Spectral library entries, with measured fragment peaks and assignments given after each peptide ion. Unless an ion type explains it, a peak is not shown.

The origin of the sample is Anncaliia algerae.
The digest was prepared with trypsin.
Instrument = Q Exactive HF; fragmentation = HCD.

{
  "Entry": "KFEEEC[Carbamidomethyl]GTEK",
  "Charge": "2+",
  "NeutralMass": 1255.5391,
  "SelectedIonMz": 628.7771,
  "x": [101.108,120.081,129.102,130.086,147.113,249.125,259.143,276.170,277.119,377.203,387.203,405.212,434.223,534.253,594.255,619.768,620.268,723.295,852.336,963.379,981.384,1110.440,1128.453],
  "I": [4,9,100,11,17,3,6,4,3,3,4,6,7,3,11,5,9,8,14,7,29,8,37],
  "annotation": ["a1","immonium F","y1-H2O","y1-NH3","y1","FE-CO internal","b2-NH3","b2","FE internal","y3","b3-H2O","b3","y4","b4","y5","p-H2O++","p-NH3++","y6","y7","b8-H2O","b8","b9","y9"]
}
Confidence: 99%

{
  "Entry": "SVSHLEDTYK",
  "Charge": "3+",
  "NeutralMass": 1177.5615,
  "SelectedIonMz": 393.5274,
  "x": [110.071,129.102,130.086,136.076,147.113,159.113,187.108,310.176,338.182,411.225,453.222,467.227,496.737,655.295,768.369],
  "I": [13,73,34,36,47,100,8,14,9,5,13,9,16,7,13],
  "annotation": ["immonium H","y1-H2O","y1-NH3","immonium Y","y1","a2","b2","y2","SHL internal","y3","y7++","SHLE internal","y8++","y5","y6"]
}
Confidence: 99%

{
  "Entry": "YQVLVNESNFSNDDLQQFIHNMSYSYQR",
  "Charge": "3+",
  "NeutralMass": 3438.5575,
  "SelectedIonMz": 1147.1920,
  "x": [101.071,120.081,136.076,175.120,185.165,200.139,213.159,228.134,244.092,264.135,275.102,292.129,303.176,312.228,327.203,331.126,341.219,374.171,391.197,440.289,466.243,476.288,504.281,553.273,575.357,593.254,603.348,716.339,803.368,907.937,934.407,965.447,965.945,1031.411,1048.451,1079.985,1123.503,1185.510,1197.029,1289.057,1297.569,1353.092,1362.094,1410.616,1419.121,1445.656,1460.145,1468.646,1525.185,1525.688,1573.720,1701.786,1814.858,1815.872],
  "I": [2,2,39,6,6,2,13,5,4,3,12,100,3,3,3,2,6,2,54,2,3,4,14,8,3,2,4,5,10,3,9,3,4,2,17,2,5,25,4,2,6,2,2,5,7,7,2,4,2,5,5,2,2,2],
  "annotation": ["immonium Q","immonium F","immonium Y","y1","VL-CO internal","QV-CO internal","VL internal","QV internal","NE internal","a2","b2-NH3","b2","y2","VLV internal","LVN internal","NES internal","QVL internal","b3-NH3","b3","QVLV internal","y3","a4","b4","y4","a5","y9++","b5","y5","y6","y14++","y7","y15++","y15++ isotope","y8-NH3","y8","y17++","y18++","y9","y19++","y21-NH3++","y21++","y22-H2O++","y22++","y23-NH3++","y23++","y11","y24-NH3++","y24++","y25++","y25++ isotope","y12","y13","y14","y14 isotope"]
}
Confidence: 99%